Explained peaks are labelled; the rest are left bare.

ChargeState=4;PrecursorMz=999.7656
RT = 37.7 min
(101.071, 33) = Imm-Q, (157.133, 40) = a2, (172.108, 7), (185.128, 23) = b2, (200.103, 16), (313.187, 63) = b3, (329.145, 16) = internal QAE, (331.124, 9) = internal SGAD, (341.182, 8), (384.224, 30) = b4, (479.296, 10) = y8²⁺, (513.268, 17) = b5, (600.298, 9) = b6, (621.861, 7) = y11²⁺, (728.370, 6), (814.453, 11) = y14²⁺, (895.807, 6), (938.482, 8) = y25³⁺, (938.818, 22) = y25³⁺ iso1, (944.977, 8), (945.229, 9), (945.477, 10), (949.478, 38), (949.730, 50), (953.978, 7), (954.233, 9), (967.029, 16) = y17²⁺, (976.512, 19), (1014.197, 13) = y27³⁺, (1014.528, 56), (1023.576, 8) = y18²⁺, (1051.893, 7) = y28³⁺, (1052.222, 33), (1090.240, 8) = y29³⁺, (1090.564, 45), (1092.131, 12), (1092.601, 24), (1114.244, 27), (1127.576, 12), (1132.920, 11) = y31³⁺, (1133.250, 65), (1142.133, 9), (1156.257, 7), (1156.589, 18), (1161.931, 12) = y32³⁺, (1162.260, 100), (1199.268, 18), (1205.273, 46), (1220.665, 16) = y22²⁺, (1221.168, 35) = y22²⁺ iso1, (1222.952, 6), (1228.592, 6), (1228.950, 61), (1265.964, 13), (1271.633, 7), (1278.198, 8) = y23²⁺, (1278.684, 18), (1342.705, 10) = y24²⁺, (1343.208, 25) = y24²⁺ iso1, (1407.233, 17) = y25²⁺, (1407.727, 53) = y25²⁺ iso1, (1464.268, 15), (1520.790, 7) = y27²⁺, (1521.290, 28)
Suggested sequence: AIQAESGADINIEEDGTVHIYAAKQEGLDRALELVTR (highly likely)
Formula: C171H279N49O61
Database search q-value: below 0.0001
Source protein: Polyribonucleotide nucleotidyltransferase (pnp, B2UNA9)
Location: 584-620
Organism: Akkermansia muciniphila
Measured neutral mass: 3995.033 Da
Order taken from the database: A1-I2, G7-A8, N11-I12, G16-H19, Y21-A23, K24-E26, G27-D29, R30-R37

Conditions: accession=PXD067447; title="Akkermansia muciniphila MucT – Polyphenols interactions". The sample is from Akkermansia muciniphila ATCC BAA-835. Recorded for this sample: strain: MucT (ATCC BAA-835); material: cells; medium: basal medium; treatment: vehicle control; time: 12 h. The peptides result from digestion with trypsin. The fragmentation method was HCD, and the measurements were made on Orbitrap Exploris 480.